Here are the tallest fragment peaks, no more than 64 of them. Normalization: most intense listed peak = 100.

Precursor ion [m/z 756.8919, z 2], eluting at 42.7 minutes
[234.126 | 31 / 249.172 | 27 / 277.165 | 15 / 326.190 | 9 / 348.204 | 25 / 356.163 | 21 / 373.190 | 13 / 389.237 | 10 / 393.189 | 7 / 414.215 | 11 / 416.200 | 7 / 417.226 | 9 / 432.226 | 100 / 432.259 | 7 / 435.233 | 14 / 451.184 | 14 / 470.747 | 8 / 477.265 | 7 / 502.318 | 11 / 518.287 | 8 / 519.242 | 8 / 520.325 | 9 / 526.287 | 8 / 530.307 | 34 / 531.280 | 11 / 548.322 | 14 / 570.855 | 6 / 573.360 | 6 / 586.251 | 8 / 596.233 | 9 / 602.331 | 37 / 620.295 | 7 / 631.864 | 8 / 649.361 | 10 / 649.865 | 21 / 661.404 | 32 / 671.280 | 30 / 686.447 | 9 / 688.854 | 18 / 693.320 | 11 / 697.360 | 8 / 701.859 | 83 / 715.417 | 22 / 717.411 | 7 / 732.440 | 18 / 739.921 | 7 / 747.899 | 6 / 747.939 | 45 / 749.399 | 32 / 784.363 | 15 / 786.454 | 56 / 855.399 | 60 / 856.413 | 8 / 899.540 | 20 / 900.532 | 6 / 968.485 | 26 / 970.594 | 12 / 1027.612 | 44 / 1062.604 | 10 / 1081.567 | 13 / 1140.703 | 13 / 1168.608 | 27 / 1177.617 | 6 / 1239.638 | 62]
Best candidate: STFDYLALGIPMGK
Confidence in the match: 0.99
Modified residues: none
Calculated monoisotopic mass: 1511.7694 Da
Mass error: -0.1 ppm
Explained intensity: 26%
Cleavages seen: 8 of 13
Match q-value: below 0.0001
Measured neutral mass: 1511.769 Da
Fragment annotation: y4-H2O 414.22; y4 432.23; b4 451.18; b5-H2O 596.23; y6 602.33; y7 715.42; precursor-H2O^2 747.90; y8 786.45; y9 899.54; b9 968.49; y10 1062.60; b10 1081.57; y11 1177.62

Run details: The analysed material came from Flavobacterium sp. F52. Sample conditions: material: whole cells; medium: minimal A medium with glucose. The enzyme used for digestion was trypsin. Spectrometer: Orbitrap Fusion.